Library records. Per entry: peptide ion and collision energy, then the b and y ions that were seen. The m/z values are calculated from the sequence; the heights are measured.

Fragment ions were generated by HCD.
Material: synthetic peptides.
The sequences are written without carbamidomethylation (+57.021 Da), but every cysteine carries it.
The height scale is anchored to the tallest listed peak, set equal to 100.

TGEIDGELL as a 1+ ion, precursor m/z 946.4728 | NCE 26
159.0764 = 5 <b2> / 245.1860 = 7 <y2> / 288.1190 = 48 <b3> /
401.2031 = 25 <b4> / 431.2500 = 2 <y4> / 516.2300 = 41 <b5> /
546.2770 = 7 <y5> / 573.2515 = 11 <b6> / 659.3610 = 8 <y6> /
702.2941 = 100 <b7> / 788.4036 = 1 <y7> / 815.3781 = 60 <b8>

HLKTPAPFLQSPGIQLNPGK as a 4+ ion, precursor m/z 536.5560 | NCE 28
127.0866 = 2 <b3+++> / 147.1128 = 5 <y1> / 204.1343 = 5 <y2> /
251.1503 = 11 <b2> / 264.6606 = 1 <y5++> / 289.1765 = 1 <b5++> /
301.1870 = 54 <y3> / 324.6950 = 6 <b6++> / 328.6899 = 7 <y6++> /
373.2214 = 2 <b7++> / 378.5537 = 4 <b10+++> / 385.2320 = 6 <y7++> /
407.5644 = 3 <b11+++> / 415.2299 = 23 <y4> / 439.9153 = 1 <b12+++> /
446.7556 = 14 <b8++> / 458.9225 = 4 <b13+++> / 462.2691 = 58 <y9++> /
480.2929 = 1 <b4> / 496.6172 = 1 <b14+++> / 503.2976 = 27 <b9++> /
505.7851 = 7 <y10++> / 528.3140 = 48 <y5> / 539.3033 = 3 <b15+++> /
567.3269 = 37 <b10++> / 610.8430 = 56 <b11++> / 648.3828 = 7 <b6> /
656.3726 = 67 <y6> / 659.3693 = 2 <b12++> / 687.8801 = 100 <b13++> /
699.8906 = 5 <y13++> / 744.4221 = 17 <b14++> / 745.4355 = 8 <b7> /
748.4170 = 3 <y14++> / 769.4567 = 7 <y7> / 808.4514 = 9 <b15++> /
826.4781 = 15 <y8> / 892.5040 = 1 <b8> / 923.5309 = 13 <y9> /
970.5413 = 2 <b18++> / 1005.5880 = 3 <b9> / 1010.5629 = 2 <y10> /
1133.6466 = 2 <b10> / 1220.6786 = 1 <b11>

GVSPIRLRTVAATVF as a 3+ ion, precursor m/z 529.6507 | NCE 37
157.0972 = 6 <b2> / 166.0863 = 100 <y1> / 244.1292 = 4 <b3> /
265.1547 = 5 <y2> / 440.2798 = 3 <b8++> / 454.2660 = 1 <b5> /
489.2926 = 1 <y9++> / 490.8036 = 2 <b9++> / 540.3378 = 3 <b10++> /
567.3431 = 2 <y10++> / 575.8564 = 9 <b11++> / 611.3749 = 23 <b12++> /
661.8988 = 77 <b13++> / 672.4115 = 2 <y12++> / 711.4330 = 12 <b14++> /
715.9276 = 6 <y13++> / 1133.6790 = 1 <y10>

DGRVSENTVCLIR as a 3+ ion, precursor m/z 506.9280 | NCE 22
175.1190 = 2 <y1> / 281.1625 = 9 <y4++> / 288.2030 = 6 <y2> /
330.6967 = 6 <y5++> / 379.6750 = 2 <b7++> / 401.2871 = 7 <y3> /
430.1989 = 25 <b8++> / 479.7331 = 5 <b9++> / 561.3177 = 100 <y4> /
595.8135 = 1 <y10++> / 644.2998 = 9 <b6> / 660.3862 = 17 <y5> /
702.3748 = 2 <y12++> / 758.3428 = 12 <b7> / 761.4338 = 2 <y6> /
859.3904 = 27 <b8> / 958.4589 = 5 <b9>

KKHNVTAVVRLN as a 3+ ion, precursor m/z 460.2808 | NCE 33
129.1022 = 100 <b2++> / 133.0608 = 41 <y1> / 246.1448 = 10 <y2> /
254.6532 = 6 <b4++> / 257.1972 = 8 <b2> / 300.6950 = 6 <y5++> /
304.1874 = 34 <b5++> / 336.2136 = 1 <y6++> / 354.7112 = 29 <b6++> /
386.7374 = 2 <y7++> / 390.2298 = 19 <b7++> / 394.2561 = 3 <b3> /
402.2459 = 14 <y3> / 439.7640 = 7 <b8++> / 489.2982 = 3 <b9++> /
501.3144 = 69 <y4> / 508.2990 = 7 <b4> / 561.8226 = 9 <y10++> /
600.3828 = 60 <y5> / 607.3674 = 8 <b5> / 671.4199 = 82 <y6> /
708.4152 = 3 <b6> / 772.4676 = 57 <y7> / 779.4523 = 5 <b7> /
871.5359 = 3 <y8> / 985.5789 = 2 <y9>

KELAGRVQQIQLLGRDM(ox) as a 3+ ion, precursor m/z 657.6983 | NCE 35
166.0532 = 9 <y1> / 258.1448 = 16 <b2> / 281.0802 = 14 <y2> /
371.2289 = 9 <b3> / 441.7614 = 10 <b8++> / 494.2028 = 32 <y4> /
505.7907 = 31 <b9++> / 562.3328 = 13 <b10++> / 607.2868 = 39 <y5> /
626.3621 = 20 <b11++> / 682.9041 = 11 <b12++> / 720.3709 = 36 <y6> /
765.4145 = 31 <y13++> / 800.9330 = 53 <y14++> / 857.4750 = 100 <y15++> /
921.9963 = 79 <y16++> / 961.5135 = 12 <y8> / 1010.5742 = 12 <b9> /
1123.6582 = 9 <b10>

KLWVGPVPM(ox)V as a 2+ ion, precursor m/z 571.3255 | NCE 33
118.0863 = 1 <y1> / 242.1863 = 3 <b2> / 265.1216 = 15 <y2> /
292.6814 = 1 <b5++> / 341.2078 = 2 <b6++> / 362.1744 = 100 <y3> /
390.7420 = 1 <b7++> / 428.2656 = 6 <b3> / 439.2683 = 1 <b8++> /
461.2428 = 1 <y4> / 512.7861 = 1 <b9++> / 527.3340 = 12 <b4> /
558.2956 = 1 <y5> / 584.3555 = 9 <b5> / 615.3171 = 2 <y6> /
681.4083 = 5 <b6> / 714.3855 = 1 <y7> / 780.4767 = 51 <b7> /
877.5294 = 1 <b8> / 900.4648 = 1 <y8> / 1024.5648 = 2 <b9>

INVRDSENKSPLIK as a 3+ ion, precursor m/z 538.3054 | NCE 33
147.1128 = 56 <y1> / 187.1441 = 3 <y3++> / 228.1343 = 19 <b2> /
235.6705 = 2 <y4++> / 260.1969 = 20 <y2> / 343.1850 = 1 <b6++> /
343.2340 = 2 <y6++> / 373.2809 = 3 <y3> / 400.2554 = 13 <y7++> /
470.3337 = 27 <y4> / 483.3038 = 5 <b4> / 508.2928 = 11 <y9++> /
528.7753 = 21 <b9++> / 557.3657 = 27 <y5> / 572.2913 = 16 <b10++> /
598.3307 = 17 <b5> / 620.8177 = 13 <b11++> / 643.8568 = 6 <y11++> /
677.3597 = 33 <b12++> / 685.4607 = 5 <y6> / 693.3910 = 33 <y12++> /
733.9017 = 9 <b13++> / 750.4125 = 100 <y13++> / 799.5036 = 7 <y7> /
814.4053 = 22 <b7> / 928.4483 = 16 <b8> / 1056.5432 = 5 <b9> /
1130.6052 = 2 <y10> / 1143.5753 = 4 <b10> / 1240.6281 = 3 <b11>

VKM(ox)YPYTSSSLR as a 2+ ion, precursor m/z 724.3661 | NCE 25
175.1190 = 5 <y1> / 228.1707 = 38 <b2> / 288.2030 = 2 <y2> /
375.2061 = 20 <b3> / 455.7351 = 2 <y8++> / 462.2671 = 3 <y4> /
537.2523 = 2 <b9++> / 537.2667 = 2 <y9++> / 538.2694 = 25 <b4> /
549.2991 = 4 <y5> / 610.7844 = 7 <y10++> / 635.3221 = 2 <b5> /
650.3468 = 5 <y6> / 674.8319 = 36 <y11++> / 798.3855 = 1 <b6> /
813.4101 = 7 <y7> / 910.4629 = 100 <y8> / 1073.5262 = 49 <y9> /
1160.5293 = 1 <b10> / 1220.5616 = 49 <y10>

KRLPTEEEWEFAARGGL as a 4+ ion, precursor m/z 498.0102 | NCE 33
132.1019 = 14 <y1> / 189.1234 = 2 <y2> / 246.1448 = 1 <y3> /
272.6637 = 7 <y6++> / 285.2033 = 3 <b2> / 298.6976 = 1 <b5++> /
346.1979 = 9 <y7++> / 363.2189 = 2 <b6++> / 390.5365 = 2 <b9+++> /
398.2874 = 2 <b3> / 402.2459 = 8 <y4> / 427.7402 = 9 <b7++> /
473.2831 = 71 <y5> / 492.2614 = 35 <b8++> / 495.3402 = 1 <b4> /
503.7589 = 1 <y9++> / 544.3202 = 100 <y6> / 585.3011 = 34 <b9++> /
596.3879 = 1 <b5> / 632.8015 = 1 <y11++> / 649.8224 = 37 <b10++> /
691.3886 = 54 <y7> / 723.3566 = 3 <b11++> / 725.4304 = 5 <b6> /
820.4312 = 4 <y8> / 854.4730 = 6 <b7> / 983.5156 = 11 <b8> /
1169.5950 = 3 <b9> / 1298.6376 = 1 <b10>

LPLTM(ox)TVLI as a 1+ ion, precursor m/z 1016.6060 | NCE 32
211.1441 = 86 <b2> / 245.1860 = 17 <y2> / 324.2282 = 32 <b3> /
425.2758 = 54 <b4> / 572.3112 = 55 <b5> / 673.3589 = 69 <b6> /
772.4274 = 100 <b7> / 885.5114 = 33 <b8> / 903.5220 = 10 <y8>

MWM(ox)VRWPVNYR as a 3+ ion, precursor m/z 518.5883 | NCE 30
175.1190 = 6 <y1> / 318.1271 = 8 <b2> / 324.6768 = 4 <y5++> /
360.6696 = 4 <b5++> / 452.2252 = 10 <y3> / 465.1625 = 1 <b3> /
495.7670 = 10 <y7++> / 545.3013 = 33 <y8++> / 551.2936 = 7 <y4> /
618.8190 = 94 <y9++> / 648.3464 = 16 <y5> / 711.8586 = 100 <y10++> /
720.3320 = 4 <b5> / 834.4257 = 6 <y6> / 906.4113 = 2 <b6>

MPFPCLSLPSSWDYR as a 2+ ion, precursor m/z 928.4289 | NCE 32
175.1190 = 16 <y1> / 229.1005 = 23 <b2> / 338.1823 = 81 <y2> /
376.1689 = 74 <b3> / 473.2217 = 4 <b4> / 740.8481 = 27 <y12++> /
910.4053 = 100 <y7> / 946.4525 = 4 <b8> / 1023.4894 = 14 <y8> /
1110.5215 = 44 <y9> / 1223.6055 = 23 <y10> / 1383.6361 = 13 <y11> /
1480.6890 = 58 <y12> / 1627.7573 = 11 <y13>